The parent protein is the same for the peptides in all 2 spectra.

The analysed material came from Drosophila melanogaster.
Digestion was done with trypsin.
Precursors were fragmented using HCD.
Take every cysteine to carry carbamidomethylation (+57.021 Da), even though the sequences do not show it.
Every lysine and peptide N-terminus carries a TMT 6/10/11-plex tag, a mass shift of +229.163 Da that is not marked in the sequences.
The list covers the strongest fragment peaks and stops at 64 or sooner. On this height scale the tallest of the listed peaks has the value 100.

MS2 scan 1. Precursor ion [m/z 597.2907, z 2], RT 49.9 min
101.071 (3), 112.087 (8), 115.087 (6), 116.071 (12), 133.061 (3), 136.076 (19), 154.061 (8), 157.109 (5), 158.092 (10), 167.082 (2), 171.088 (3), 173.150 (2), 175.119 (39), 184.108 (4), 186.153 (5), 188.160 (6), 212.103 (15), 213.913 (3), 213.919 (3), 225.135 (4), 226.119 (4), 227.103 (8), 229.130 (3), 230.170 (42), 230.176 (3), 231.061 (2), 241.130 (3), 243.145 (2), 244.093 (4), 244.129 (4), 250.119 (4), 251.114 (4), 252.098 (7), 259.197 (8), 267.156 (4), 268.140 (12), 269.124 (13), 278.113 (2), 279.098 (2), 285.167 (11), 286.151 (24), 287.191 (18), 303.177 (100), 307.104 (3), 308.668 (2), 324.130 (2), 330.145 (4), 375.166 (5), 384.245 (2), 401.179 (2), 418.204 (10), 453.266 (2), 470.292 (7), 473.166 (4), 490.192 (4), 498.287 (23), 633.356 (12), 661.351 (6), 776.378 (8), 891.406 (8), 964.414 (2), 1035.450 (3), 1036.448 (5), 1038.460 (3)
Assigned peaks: 101.071 = immonium Q, 112.087 = immonium R-NH3, 136.076 = immonium Y, 157.109 = y1-H2O, 158.092 = y1-NH3, 175.119 = y1, 184.108 = int. PN-CO, 212.103 = int. PN, 230.170 = tag ion, 231.061 = int. DD, 244.093 = int. DQ, 250.119 = int. NY-CO, 259.197 = a1, 278.113 = int. NY, 279.098 = int. YD, 285.167 = y2-H2O, 286.151 = y2-NH3, 287.191 = b1, 303.177 = y2, 375.166 = int. PNY, 384.245 = b2, 401.179 = y3-NH3, 418.204 = y3, 470.292 = a3, 490.192 = int. PNYD, 498.287 = b3, 633.356 = a4, 661.351 = b4, 776.378 = b5, 891.406 = b6
Ranked matches:
#1 GPNYDDQR (99%)

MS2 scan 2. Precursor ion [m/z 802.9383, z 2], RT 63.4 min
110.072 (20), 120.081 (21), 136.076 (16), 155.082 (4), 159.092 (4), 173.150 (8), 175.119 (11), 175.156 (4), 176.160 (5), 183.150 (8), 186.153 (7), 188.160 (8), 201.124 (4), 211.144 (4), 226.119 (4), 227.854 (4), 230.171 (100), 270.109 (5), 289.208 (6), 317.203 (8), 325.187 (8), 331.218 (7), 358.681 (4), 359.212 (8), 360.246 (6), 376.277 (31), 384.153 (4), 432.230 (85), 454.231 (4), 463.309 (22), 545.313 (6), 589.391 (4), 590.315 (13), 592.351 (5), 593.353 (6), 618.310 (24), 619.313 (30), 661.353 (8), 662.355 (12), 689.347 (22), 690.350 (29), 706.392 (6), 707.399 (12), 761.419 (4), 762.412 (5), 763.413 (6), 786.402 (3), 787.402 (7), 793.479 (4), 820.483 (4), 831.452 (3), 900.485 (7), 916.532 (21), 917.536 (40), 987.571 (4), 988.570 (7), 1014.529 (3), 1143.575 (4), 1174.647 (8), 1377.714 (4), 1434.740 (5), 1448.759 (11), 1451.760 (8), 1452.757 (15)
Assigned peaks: 159.092 = immonium W, 230.171 = tag ion, 289.208 = a1, 317.203 = b1, 325.187 = int. PLN, 376.277 = y1, 432.230 = b2, 454.231 = int. PLNE, 463.309 = y2, 590.315 = a3, 592.351 = y3, 618.310 = b3, 661.353 = a4, 689.347 = b4, 706.392 = y4, 786.402 = b5, 916.532 = y6, 987.571 = y7
Ranked matches:
#1 SDWAPLNESK (99%)

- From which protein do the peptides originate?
  LD23647p (Dmel\CG5787, Q9VK59).

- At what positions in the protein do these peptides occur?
  GPNYDDQR (259-266), SDWAPLNESK (763-772).

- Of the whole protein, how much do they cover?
  18 of 950 amino acid residues (2%).